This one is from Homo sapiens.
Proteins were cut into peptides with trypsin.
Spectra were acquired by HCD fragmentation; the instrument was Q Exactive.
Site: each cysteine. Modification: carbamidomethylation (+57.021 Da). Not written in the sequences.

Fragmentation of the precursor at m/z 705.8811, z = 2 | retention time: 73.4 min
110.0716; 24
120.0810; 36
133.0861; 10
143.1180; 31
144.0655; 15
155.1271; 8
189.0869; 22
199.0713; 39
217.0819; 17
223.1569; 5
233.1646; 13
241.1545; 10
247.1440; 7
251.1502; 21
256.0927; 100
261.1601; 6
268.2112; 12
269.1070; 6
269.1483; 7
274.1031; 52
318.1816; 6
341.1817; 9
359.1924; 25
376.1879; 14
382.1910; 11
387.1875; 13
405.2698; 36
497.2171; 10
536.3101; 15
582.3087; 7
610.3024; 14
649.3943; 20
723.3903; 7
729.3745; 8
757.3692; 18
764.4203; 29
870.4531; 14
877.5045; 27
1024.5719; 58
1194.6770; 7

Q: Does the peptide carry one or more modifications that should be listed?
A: Reportable modification: yes; a heavy SILAC label on K12.

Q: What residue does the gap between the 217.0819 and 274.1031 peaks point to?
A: The match is glycine (G): gap 57.0212, residue mass 57.0215.

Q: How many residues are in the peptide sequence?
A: A total of 12 residues.

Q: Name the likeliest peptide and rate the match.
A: DTGIFLDLMHLK[Label:13C(6)15N(2)]
Confidence: firm, 99%

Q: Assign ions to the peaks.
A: 155.1271 -> y1; 268.2112 -> y2; 405.2698 -> y3; 536.3101 -> y4; 649.3943 -> y5; 764.4203 -> y6; 877.5045 -> y7; 1024.5719 -> y8; 1194.6770 -> y10; 217.0819 -> b2; 274.1031 -> b3; 387.1875 -> b4; 199.0713 -> b2-H2O; 256.0927 -> b3-H2O; 189.0869 -> a2; 359.1924 -> a4; 223.1569 -> int. HL-CO; 233.1646 -> int. IF-CO; 251.1502 -> int. HL; 261.1601 -> int. IF; 269.1070 -> int. MH; 318.1816 -> int. GIF; 376.1879 -> int. FLD; 382.1910 -> int. LMH; 497.2171 -> int. DLMH; 110.0716 -> immonium H; 120.0810 -> immonium F

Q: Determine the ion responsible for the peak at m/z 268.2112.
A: m/z 268.2112, ion y2, the last 2 residues (LK), charge 1+.